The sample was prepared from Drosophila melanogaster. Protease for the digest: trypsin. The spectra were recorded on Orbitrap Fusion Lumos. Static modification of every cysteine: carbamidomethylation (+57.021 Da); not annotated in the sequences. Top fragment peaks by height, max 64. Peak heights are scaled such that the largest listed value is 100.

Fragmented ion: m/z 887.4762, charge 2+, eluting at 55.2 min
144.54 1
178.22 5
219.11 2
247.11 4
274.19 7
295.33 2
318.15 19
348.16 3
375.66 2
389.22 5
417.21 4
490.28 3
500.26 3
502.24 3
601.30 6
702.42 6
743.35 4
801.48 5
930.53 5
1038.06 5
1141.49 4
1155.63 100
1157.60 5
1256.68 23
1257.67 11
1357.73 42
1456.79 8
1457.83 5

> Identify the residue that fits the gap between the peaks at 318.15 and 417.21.
The difference is 99.06, which corresponds to valine (V), residue mass 99.07.

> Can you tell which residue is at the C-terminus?
That is arginine (R).

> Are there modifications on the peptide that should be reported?
Yes. To be listed: oxidation on M3.

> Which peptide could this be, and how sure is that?
AVM(+15.99)VTTPQEVSLLDVR 0.99

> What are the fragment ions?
{"VM(+15.99) internal": 247.11, "y2": 274.19, "b3": 318.15, "y3": 389.22, "b4": 417.21, "b5-H2O": 500.26, "b6-H2O": 601.30, "y6": 702.42, "y7": 801.48, "y8": 930.53, "y10": 1155.63, "y11": 1256.68, "y12": 1357.73, "y13": 1456.79}

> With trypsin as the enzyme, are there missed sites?
It has none.

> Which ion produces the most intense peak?
The peak at m/z 1155.63 belongs to y10, i.e. the last 10 residues (PQEVSLLDVR), charge 1+.

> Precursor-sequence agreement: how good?
Error +2.0 ppm vs. calculated m/z 887.4744.

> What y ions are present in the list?
y2, y3, y6, y7, y8, y10, y11, y12 and y13.